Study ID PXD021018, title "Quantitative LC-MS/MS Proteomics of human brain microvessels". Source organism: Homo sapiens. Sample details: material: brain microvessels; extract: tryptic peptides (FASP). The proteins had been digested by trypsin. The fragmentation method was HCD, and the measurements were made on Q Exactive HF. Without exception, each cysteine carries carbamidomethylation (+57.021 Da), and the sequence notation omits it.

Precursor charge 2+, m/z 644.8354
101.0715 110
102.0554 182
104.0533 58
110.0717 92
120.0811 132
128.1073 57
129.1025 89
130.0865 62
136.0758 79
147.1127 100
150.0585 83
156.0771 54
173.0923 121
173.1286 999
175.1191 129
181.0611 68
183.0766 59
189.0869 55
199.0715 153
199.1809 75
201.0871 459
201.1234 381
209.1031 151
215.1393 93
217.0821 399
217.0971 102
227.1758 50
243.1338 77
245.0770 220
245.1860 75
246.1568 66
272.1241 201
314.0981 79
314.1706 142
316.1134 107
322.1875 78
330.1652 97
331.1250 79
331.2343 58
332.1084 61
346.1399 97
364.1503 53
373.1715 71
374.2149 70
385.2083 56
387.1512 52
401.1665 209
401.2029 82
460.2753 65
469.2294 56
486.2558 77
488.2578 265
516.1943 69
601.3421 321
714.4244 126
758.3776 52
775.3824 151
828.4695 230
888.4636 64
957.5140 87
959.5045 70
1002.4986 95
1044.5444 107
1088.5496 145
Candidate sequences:
1. TVEAIEADEAIK, probability 99%
Modified residues: none; Formula: C55H93N13O22; Calculated monoisotopic mass: 1287.6558 Da; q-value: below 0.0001; From protein: Protein phosphatase 3 catalytic subunit alpha (PPP3CA, Q08209); Location: 448-459; Species: Homo sapiens; Cleavage: one end was not made by the enzyme; Order taken from the database: T1-V2, E6-D8, A10-I11
Ion assignments:
mz,ion
102.0554,immonium E
129.1025,y(1)-H2O
130.0865,y(1)-NH3
147.1127,y(1)
173.1286,a(2)
201.1234,b(2)
314.1706,int EAI
316.1134,int EAD
330.1652,b(3)
331.2343,y(3)
385.2083,int AIEA
387.1512,int ADEA
401.2029,b(4)
460.2753,y(4)
775.3824,y(7)
888.4636,y(8)
959.5045,y(9)
1088.5496,y(10)